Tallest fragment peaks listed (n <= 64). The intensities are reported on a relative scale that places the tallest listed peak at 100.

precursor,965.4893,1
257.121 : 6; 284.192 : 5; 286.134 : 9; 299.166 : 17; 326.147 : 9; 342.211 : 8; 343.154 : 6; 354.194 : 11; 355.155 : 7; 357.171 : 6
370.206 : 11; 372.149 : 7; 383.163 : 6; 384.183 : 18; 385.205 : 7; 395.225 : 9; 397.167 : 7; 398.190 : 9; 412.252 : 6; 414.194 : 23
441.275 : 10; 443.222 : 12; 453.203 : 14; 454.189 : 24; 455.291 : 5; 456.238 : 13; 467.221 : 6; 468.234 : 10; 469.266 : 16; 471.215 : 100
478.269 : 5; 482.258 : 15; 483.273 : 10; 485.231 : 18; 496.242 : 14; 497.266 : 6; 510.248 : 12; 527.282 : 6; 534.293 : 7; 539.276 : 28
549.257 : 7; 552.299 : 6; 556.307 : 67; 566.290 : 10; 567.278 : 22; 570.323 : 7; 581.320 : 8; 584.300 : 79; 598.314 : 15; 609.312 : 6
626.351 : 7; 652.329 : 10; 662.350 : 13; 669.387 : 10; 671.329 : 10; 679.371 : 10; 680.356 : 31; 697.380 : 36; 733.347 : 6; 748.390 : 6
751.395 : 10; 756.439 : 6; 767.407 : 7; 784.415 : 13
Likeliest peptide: DVAQGILSY (prob. 99%)
PTMs: none
Error: -4.7 ppm
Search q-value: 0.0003
Source protein: Granzyme H (GZMH, P20718)
Species: Homo sapiens
Annotated peaks:
internal AQG: 257.121
internal GIL: 284.192
b3: 286.134
internal VAQ: 299.166
internal AQGI: 370.206
b4-NH3: 397.167
internal QGIL: 412.252
b4: 414.194
a5: 443.222
b5-H2O: 453.203
b5-NH3: 454.189
b5: 471.215
y5-H2O: 534.293
y5: 552.299
a6: 556.307
b6-H2O: 566.290
b6-NH3: 567.278
b6: 584.300
y6-H2O: 662.350
a7: 669.387
b7-H2O: 679.371
y6: 680.356
b7: 697.380
y7: 751.395
b8: 784.415

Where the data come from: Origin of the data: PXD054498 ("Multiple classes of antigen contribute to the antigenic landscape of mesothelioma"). The sample comes from Homo sapiens. Conditions of this sample: material: pleural effusion cells; clinical group: epithelioid malignant pleural mesothelioma; extract: HLA class I peptides (W6/32 immunoprecipitation). The samples were not digested with a protease. The experiment used Bruker Daltonics timsTOF series as its mass spectrometer.